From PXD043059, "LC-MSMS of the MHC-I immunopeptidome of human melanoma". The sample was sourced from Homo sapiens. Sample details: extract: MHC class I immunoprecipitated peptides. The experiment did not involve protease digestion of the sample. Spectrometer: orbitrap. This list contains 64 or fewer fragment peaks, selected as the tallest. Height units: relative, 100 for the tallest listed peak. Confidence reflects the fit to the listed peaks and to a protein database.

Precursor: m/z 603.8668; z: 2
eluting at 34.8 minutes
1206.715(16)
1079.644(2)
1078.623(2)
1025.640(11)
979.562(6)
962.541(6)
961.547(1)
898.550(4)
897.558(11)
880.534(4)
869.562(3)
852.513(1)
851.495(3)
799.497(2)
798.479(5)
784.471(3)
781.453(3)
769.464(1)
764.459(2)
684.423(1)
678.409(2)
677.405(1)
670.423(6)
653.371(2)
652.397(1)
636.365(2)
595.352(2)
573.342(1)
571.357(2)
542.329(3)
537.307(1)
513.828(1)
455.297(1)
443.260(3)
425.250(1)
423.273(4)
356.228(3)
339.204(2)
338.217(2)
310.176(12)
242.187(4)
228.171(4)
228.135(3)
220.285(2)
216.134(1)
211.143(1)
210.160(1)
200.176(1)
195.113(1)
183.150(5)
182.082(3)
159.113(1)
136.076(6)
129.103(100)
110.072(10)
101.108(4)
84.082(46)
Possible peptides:
- KVQSKVNLKY [0.99]
PTMs: none | Formula: C55H95N15O15 | Explained intensity: 52% | Bond coverage: 9 of 9 | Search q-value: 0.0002 | From protein: Cytoplasmic dynein 1 heavy chain 1 (DYNC1H1, Q14204) | Residues: 1111-1120 | Observed mass: 1205.719 Da | Order not fixed by the main ion series: none
Marked peaks:
| m/z | ion |
|---|---|
| 84.08 | K-NH3 immonium |
| 101.11 | a1+ |
| 136.08 | Y immonium |
| 182.08 | y1+ |
| 200.18 | a2+ |
| 210.16 | b2-H2O+ |
| 211.14 | b2-NH3+ |
| 228.17 | b2+ |
| 310.18 | y2+ |
| 338.22 | b3-H2O+ |
| 339.20 | b3-NH3+ |
| 356.23 | b3+ |
| 425.25 | b4-H2O+ |
| 443.26 | b4+ |
| 455.30 | internal KVNL |
| 537.31 | y4+ |
| 571.36 | b5+ |
| 595.35 | p-NH3++ |
| 636.37 | y5+ |
| 670.42 | b6+ |
| 764.46 | y6+ |
| 784.47 | b7+ |
| 851.50 | y7+ |
| 869.56 | a8+ |
| 880.53 | b8-NH3+ |
| 897.56 | b8+ |
| 961.55 | y8-H2O+ |
| 962.54 | y8-NH3+ |
| 979.56 | y8+ |
| 1025.64 | b9+ |
| 1078.62 | y9+ |
| 1206.72 | p+ |